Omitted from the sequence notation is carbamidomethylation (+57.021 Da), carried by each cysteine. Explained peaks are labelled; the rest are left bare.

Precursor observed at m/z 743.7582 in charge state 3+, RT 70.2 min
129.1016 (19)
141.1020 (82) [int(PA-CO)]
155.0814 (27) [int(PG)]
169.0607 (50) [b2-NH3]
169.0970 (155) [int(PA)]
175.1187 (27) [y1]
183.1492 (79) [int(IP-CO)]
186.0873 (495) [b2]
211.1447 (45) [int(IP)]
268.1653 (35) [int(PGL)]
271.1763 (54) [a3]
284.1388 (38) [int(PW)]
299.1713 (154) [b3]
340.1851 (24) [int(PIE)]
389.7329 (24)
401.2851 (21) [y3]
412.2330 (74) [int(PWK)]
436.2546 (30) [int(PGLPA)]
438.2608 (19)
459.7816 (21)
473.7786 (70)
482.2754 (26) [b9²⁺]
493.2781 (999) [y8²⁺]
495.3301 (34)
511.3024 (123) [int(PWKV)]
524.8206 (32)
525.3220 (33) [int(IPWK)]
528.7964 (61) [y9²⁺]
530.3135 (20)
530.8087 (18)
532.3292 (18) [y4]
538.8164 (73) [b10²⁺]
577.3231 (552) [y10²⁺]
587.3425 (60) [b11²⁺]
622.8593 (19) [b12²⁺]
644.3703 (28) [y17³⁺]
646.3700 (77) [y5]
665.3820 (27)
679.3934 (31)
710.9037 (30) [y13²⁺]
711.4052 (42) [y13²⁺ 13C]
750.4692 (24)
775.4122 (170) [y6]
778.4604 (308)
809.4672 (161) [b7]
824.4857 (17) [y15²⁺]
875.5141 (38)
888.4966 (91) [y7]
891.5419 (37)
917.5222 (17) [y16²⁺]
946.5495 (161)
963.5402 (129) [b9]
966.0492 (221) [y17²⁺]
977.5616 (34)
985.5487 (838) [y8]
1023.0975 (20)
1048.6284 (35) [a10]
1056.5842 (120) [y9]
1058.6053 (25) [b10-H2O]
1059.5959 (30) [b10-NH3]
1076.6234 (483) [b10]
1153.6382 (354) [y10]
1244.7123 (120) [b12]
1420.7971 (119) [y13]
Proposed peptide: ANIPWKVPGLPAPIENMILR (99%)
PTMs: none | Calculated mass: 2228.2504 Da | Precursor mass error: +1.1 ppm | Intensity explained: 87% | Cleavages seen: 15 of 19 | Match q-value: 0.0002

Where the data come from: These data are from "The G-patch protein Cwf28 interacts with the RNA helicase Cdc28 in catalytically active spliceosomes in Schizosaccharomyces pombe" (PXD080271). The biological source of the sample is Schizosaccharomyces pombe. The protease used was trypsin. Setup: LTQ Orbitrap Elite, HCD.